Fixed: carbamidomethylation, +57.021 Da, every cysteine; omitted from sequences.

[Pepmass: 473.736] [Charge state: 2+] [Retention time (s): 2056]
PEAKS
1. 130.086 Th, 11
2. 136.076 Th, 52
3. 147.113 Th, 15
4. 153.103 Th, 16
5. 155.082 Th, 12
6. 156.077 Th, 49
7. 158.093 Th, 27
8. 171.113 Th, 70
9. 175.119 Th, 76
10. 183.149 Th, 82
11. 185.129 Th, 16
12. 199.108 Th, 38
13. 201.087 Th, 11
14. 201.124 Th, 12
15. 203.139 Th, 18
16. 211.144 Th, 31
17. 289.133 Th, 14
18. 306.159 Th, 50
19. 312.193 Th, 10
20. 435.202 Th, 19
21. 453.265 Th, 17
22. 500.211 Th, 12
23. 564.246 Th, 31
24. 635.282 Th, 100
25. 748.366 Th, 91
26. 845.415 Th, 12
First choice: TPLAEEMR (prob. 99%)
Modifications: none
Calculated mass: 945.4590 Da
Share of listed intensity explained: 76%
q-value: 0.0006
From protein: Apolipoprotein A-I (APOA1, A0A9L0RR06)
Position in protein: 150-157
Species: Equus caballus
Measured neutral mass: 945.457 Da
Residues the ladder does not order: none
Labelled peaks: 158.093: y1-NH3, 171.113: a2, 175.119: y1, 183.149: int. PL-CO, 185.129: int. LA, 199.108: b2, 201.087: int. AE, 211.144: int. PL, 289.133: y2-NH3, 306.159: y2, 312.193: b3, 435.202: y3, 564.246: y4, 635.282: y5, 748.366: y6, 845.415: y7

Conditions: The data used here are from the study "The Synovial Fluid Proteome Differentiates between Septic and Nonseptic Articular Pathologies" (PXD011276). Sample species: Equus caballus. Recorded for this sample: material: synovial fluid; health: osteochondrosis; extract: ProteoMiner low-abundance protein enrichment, on-bead tryptic digest. The digesting enzyme was trypsin. Run on Q Exactive.